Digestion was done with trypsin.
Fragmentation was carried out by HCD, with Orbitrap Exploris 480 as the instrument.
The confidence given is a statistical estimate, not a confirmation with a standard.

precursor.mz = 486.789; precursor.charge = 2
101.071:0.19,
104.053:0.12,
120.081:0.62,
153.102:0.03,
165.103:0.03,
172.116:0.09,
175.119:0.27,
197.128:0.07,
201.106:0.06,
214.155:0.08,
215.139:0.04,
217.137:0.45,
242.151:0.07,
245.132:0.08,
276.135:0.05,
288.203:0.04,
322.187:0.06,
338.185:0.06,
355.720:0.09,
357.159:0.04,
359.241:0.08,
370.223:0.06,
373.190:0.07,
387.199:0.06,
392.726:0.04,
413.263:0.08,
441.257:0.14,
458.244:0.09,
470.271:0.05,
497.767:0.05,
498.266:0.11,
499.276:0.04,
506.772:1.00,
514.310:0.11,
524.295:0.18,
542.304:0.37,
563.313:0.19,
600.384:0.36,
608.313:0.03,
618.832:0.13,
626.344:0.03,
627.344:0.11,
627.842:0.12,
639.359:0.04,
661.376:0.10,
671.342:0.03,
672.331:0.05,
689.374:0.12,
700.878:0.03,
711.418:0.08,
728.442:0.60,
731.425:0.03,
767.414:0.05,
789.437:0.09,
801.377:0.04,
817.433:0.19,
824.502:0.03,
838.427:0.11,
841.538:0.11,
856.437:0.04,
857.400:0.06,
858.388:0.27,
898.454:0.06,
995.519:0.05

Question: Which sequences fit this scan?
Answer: MLQLQAIR
Match confidence: high
Not ruled out: none

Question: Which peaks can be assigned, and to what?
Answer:
ion	m/z
y(1)	175.119
y(2)	288.203
y(3)	359.241
y(5)	600.384
y(6)	728.442
b(2)	245.132
b(3)	373.190
y(4)-NH3	470.271
y(6)-NH3	711.418
y(7)-NH3	824.502
a(2)	217.137
imm(Q)	101.071
imm(M)	104.053
Looks chimeric with: RVGGATFQIPMQIRPDR/4 at m/z 486.27, with b(4) 370.223, y(3) 387.199, b(5) 441.257, b(6) 542.304, b(7) 689.374, b(8) 817.433